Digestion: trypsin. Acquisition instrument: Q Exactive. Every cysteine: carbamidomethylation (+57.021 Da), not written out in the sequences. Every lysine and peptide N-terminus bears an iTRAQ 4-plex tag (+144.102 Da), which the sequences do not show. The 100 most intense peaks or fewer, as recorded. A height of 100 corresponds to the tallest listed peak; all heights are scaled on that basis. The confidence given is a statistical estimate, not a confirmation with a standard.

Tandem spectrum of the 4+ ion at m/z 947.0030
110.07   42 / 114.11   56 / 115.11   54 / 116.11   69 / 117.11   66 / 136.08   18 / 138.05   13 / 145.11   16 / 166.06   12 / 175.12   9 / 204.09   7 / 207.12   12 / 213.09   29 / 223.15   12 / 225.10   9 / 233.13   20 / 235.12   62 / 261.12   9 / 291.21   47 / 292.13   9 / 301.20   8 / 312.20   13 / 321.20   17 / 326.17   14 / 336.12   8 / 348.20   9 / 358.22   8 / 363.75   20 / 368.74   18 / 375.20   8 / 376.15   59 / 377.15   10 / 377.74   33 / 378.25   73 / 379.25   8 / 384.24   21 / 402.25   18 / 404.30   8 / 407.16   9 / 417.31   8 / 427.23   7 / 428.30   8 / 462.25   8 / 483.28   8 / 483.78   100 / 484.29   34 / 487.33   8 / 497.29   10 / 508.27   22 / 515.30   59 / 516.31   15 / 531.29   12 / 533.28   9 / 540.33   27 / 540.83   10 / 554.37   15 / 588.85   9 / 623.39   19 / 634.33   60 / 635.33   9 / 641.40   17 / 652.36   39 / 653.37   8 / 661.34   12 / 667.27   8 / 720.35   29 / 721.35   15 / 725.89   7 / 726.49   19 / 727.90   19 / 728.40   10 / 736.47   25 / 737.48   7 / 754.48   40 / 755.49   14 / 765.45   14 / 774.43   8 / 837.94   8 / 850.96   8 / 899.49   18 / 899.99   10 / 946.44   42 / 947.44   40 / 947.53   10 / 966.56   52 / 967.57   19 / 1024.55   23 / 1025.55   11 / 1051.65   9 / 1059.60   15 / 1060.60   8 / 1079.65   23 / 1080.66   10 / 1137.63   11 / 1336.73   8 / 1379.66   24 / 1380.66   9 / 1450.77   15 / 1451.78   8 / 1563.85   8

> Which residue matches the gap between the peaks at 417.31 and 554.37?
It works out to 137.06, which fits histidine (H) (residue mass 137.06).

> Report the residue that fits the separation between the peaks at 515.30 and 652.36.
Difference 137.06, in line with histidine (H) (residue mass 137.06).

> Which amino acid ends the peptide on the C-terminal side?
K, lysine.

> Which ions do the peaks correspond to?
110.07 = immonium H | 114.11 = tag reporter | 115.11 = tag reporter | 116.11 = tag reporter | 117.11 = tag reporter | 136.08 = immonium Y | 145.11 = whole tag | 207.12 = internal PH-CO | 213.09 = internal PD | 225.10 = internal HS | 233.13 = internal PY-CO | 235.12 = internal PH | 261.12 = internal PY | 291.21 = y1 | 292.13 = internal YGA | 312.20 = b3-H2O++ | 321.20 = b3++ | 326.17 = internal LPD | 336.12 = internal DYG | 348.20 = internal PHI | 368.74 = b4-H2O++ | 376.15 = internal PYD | 377.15 = internal PYD isotope | 377.74 = b4++ | 378.25 = y2 | 379.25 = y2 isotope | 407.16 = internal DYGA | 417.31 = b1 | 427.23 = internal INAQ | 462.25 = internal PHIN | 483.78 = b6++ | 484.29 = b6++ isotope | 515.30 = y3 | 516.31 = y3 isotope | 533.28 = internal PHINA | 540.33 = b7++ | 540.83 = b7++ isotope | 554.37 = b2 | 588.85 = b8++ | 623.39 = b3-H2O | 641.40 = b3 | 652.36 = y4 | 653.37 = y4 isotope | 661.34 = internal PHINAQ | 667.27 = internal PYDYGA | 725.89 = y11++ | 726.49 = a4 | 727.90 = b10++ | 728.40 = b10++ isotope | 736.47 = b4-H2O | 737.48 = b4-H2O isotope | 754.48 = b4 | 755.49 = b4 isotope | 765.45 = y5 | 837.94 = b12++ | 850.96 = y13++ | 899.49 = y14++ | 899.99 = y14++ isotope | 966.56 = b6 | 967.57 = b6 isotope | 1024.55 = y7 | 1025.55 = y7 isotope | 1051.65 = a7 | 1079.65 = b7 | 1080.66 = b7 isotope | 1137.63 = y8 | 1336.73 = y10 | 1450.77 = y11 | 1451.78 = y11 isotope | 1563.85 = y12

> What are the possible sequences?
1) KHSLPDLPYDYGALEPHINAQIMQLHHSK, probability 99%

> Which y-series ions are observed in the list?
y1, y2, y3, y4, y5, y7, y8, y10, y11, y12, y13 and y14.

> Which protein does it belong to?
Superoxide dismutase [Mn], mitochondrial (Sod2, P09671), residues 25 to 53.

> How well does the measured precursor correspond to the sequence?
That is an error of -1.5 ppm, since the calculated m/z is 947.0044.